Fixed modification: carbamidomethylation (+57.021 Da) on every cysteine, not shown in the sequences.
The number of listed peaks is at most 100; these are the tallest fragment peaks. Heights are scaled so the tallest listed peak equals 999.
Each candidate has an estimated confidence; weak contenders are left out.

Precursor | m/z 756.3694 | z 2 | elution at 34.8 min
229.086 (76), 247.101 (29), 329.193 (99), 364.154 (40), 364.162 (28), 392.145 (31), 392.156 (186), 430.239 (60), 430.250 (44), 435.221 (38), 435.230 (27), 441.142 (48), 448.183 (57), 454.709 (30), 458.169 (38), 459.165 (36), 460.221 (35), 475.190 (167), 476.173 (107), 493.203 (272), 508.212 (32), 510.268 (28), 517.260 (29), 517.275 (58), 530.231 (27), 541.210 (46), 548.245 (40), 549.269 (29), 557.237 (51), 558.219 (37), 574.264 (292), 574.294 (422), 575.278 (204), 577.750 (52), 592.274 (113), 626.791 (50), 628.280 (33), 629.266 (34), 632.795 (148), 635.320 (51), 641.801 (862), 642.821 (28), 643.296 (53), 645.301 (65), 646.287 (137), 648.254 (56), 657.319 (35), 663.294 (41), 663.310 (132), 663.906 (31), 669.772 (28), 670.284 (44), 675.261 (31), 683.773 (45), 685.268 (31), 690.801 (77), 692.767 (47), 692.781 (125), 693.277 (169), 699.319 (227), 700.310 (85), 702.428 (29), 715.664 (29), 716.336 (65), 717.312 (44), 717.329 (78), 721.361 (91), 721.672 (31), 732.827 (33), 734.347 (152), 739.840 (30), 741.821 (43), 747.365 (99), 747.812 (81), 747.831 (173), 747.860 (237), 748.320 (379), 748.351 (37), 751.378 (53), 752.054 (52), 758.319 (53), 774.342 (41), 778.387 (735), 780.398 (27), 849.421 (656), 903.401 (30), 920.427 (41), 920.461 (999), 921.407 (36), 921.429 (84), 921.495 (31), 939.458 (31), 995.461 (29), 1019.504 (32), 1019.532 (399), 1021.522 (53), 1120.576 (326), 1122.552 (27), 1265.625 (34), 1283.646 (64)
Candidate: NNYTVAAGFGSTPGR
Est. probability: 0.99
Chemical formula: C65H98N20O22
Bonds covered: 11 of 14
Neutral mass: 1510.724 Da
Fragment ions: 329.193 (y3) | 364.162 (a3) | 392.156 (b3) | 430.239 (y4) | 435.221 (internal YTVA) | 475.190 (b4-H2O) | 476.173 (b4-NH3) | 493.203 (b4) | 510.268 (y11++) | 517.275 (y5) | 574.264 (b5-H2O) | 574.294 (y6) | 592.274 (b5) | 635.320 (a6) | 645.301 (b6-H2O) | 646.287 (b6-NH3) | 663.310 (b6) | 716.336 (b7-H2O) | 717.312 (b7-NH3) | 721.361 (y7) | 734.347 (b7) | 747.365 (precursor-H2O++) | 747.860 (precursor-NH3++) | 774.342 (b8-NH3) | 778.387 (y8) | 849.421 (y9) | 920.427 (b9-H2O) | 920.461 (y10) | 921.407 (b9-NH3) | 995.461 (b10) | 1019.532 (y11) | 1120.576 (y12) | 1265.625 (y13-H2O) | 1283.646 (y13)

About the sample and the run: The specimen is from Candidatus Lokiarchaeum ossiferum. Conditions of this sample: material: formaldehyde-crosslinked cell lysate; treatment: anti-Lokiactin antibody pull-down; extract: immunoprecipitation, on-bead digest. Protease: trypsin. The instrument in this experiment was timsTOF HT.